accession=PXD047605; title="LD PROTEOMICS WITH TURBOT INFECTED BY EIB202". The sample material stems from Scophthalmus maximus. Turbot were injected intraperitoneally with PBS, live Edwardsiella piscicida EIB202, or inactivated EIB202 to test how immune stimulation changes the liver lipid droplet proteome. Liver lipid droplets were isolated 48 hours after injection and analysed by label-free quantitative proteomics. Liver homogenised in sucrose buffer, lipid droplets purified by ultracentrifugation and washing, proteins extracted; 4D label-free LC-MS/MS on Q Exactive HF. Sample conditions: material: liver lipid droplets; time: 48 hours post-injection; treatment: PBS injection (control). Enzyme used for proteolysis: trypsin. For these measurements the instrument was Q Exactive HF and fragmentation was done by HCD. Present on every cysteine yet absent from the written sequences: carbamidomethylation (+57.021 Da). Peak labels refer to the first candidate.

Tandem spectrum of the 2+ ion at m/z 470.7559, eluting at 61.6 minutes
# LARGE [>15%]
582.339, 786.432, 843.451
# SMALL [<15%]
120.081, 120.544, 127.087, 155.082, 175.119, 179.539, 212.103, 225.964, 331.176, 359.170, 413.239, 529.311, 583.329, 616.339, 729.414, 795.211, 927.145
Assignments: 175.119 is y1; 582.339 is y4; 729.414 is y5; 786.432 is y6; 843.451 is y7; 155.082 is b2; 212.103 is b3; 359.170 is b4; 127.087 is a2; 331.176 is a4; 120.081 is imm. F
Call: PGGFLFFR (99%)
Mods: none; Molecular formula: C48H65N11O9; Error: +0.6 ppm; Intensity explained: 79%; Backbone bonds with an ion: 5 of 7